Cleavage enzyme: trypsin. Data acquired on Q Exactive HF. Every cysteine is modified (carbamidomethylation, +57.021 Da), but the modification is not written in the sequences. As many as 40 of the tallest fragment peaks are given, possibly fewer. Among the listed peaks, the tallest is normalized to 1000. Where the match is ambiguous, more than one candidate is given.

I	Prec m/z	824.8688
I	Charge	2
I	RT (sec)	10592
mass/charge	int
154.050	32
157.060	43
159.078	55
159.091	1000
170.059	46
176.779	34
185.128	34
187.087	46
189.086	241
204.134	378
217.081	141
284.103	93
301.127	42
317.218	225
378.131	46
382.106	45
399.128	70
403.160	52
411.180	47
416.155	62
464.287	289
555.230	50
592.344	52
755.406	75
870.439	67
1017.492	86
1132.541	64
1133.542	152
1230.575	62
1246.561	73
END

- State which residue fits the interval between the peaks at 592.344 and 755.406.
  Here the gap is 163.062, a match for tyrosine (Y) with its residue mass of 163.063.

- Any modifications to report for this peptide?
  No modification to report.

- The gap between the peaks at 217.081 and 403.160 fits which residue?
  Gap of 186.079 observed, consistent with residue mass 186.079 for tryptophan (W).

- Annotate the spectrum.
  - y2 +GK, 204.13
- y3 +L, 317.22
- y4 +F, 464.29
- y5 +Q, 592.34
- y6 +Y, 755.41
- y7 +D, 870.44
- y8 +F, 1017.49
- y10 +ND, 1246.56
- b2 +SE, 217.08
- b3 +W, 403.16
- a2, 189.09
- internal WN, 301.13
- internal DFD, 378.13
- internal WND, 416.16
- imm(W), 159.09

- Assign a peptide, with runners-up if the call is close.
  SEWNDFDYQFLGK (confidence 99%)

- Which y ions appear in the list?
  y2, y3, y4, y5, y6, y7, y8 and y10.

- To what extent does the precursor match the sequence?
  With a calculated m/z of 824.8675, the error comes to +1.5 ppm.

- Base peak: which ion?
  m/z 159.091 corresponds to imm(W), i.e. the immonium ion of tryptophan.